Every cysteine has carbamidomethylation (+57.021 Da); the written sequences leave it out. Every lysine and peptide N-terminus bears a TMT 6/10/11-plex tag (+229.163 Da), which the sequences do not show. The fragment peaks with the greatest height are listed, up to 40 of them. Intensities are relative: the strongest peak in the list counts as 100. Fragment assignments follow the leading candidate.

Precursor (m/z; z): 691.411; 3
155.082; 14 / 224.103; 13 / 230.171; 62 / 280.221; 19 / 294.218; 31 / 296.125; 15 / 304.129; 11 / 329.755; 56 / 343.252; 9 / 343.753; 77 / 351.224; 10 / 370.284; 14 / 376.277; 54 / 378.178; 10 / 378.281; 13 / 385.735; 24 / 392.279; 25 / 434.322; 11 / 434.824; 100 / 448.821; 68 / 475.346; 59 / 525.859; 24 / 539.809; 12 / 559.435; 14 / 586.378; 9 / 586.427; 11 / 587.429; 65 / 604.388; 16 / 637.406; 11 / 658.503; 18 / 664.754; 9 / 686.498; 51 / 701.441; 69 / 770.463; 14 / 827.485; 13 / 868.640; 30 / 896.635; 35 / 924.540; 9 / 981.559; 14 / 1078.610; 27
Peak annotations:
  376.28 y1 +K
  475.35 y2 +V
  604.39 y3 +E
  701.44 y4 +P
  351.22 y4(2+)
  587.43 b1 +K
  294.22 b1(2+)
  686.50 b2 +V
  343.75 b2(2+)
  392.28 b3(2+) +P
  896.64 b4 +L
  448.82 b4(2+)
  525.86 b6(2+) +PG
  586.38 y3-18
  770.46 y5-98
  385.74 y5-98(2+)
  827.49 y6-98
  924.54 y7-98
  981.56 y8-98
  1078.61 y9-98
  539.81 y9-98(2+)
  637.41 b9-98(2+)
  559.44 a1
  658.50 a2
  868.64 a4
  155.08 int. PG
  230.17 whole tag
Call: KVPLPGPGS(+79.97)PEVK
Confidence: 99%
Matched intensity: 75% | Source protein: Caskin-1 (Caskin1, Q6P9K8) | Position in protein: 1251-1263

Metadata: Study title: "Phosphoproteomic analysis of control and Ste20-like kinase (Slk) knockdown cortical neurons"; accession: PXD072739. The sample is from Mus musculus. For digestion, trypsin was used. Which instrument and fragmentation? Q Exactive and HCD.